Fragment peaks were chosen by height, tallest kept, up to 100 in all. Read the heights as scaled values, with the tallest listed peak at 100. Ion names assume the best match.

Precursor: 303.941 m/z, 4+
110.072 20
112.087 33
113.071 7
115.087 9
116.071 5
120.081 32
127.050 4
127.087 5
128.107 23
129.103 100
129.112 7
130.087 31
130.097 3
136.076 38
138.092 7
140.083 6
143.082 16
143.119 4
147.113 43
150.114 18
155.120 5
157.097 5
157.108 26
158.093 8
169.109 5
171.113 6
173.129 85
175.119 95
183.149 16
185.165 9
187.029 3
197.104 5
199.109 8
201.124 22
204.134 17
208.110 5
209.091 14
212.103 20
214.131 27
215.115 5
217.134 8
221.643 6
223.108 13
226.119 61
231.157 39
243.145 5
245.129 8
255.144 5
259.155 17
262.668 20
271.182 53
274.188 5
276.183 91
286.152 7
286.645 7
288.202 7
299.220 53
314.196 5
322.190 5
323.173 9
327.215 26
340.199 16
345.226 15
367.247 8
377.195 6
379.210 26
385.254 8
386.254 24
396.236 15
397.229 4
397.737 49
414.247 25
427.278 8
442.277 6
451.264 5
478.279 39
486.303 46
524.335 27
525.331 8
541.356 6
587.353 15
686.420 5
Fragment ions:
  147.113 y1 +K
  486.303 y4 +PNK
  587.353 y5 +T
  686.420 y6 +V
  214.131 b2 +RG
  327.215 b3 +I
  414.247 b4 +S
  129.103 y1-H2O
  130.087 y1-NH3
  197.104 b2-NH3
  396.236 b4-H2O
  129.112 a1
  299.220 a3
  386.254 a4
  112.087 imm. R-NH3
Best candidate: RGISIVTPNKK
Assignment confidence: near certain
Could also be: none
Modifications: none; Chemical formula: C53H97N17O15; Calculated monoisotopic mass: 1211.7350 Da; Intensity explained: 28%; Protein: Homoserine dehydrogenase (NCU03935, Q7RZC2); Protein positions: 111-121; Organism: Neurospora crassa; Neutral mass: 1211.735 Da; Residues the ladder does not order: R1-G2, P8-K10

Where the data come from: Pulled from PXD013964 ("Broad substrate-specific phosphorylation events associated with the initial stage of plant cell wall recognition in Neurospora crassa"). The sample was taken from Neurospora crassa. Sample conditions: strain: FGSC 2489; genotype: wild type; medium: Vogel's salts, pre-grown on 2% sucrose; treatment: D-xylose; dose: 2 mM; time: 2 minute. The peptides result from digestion with trypsin. The data come from Q Exactive.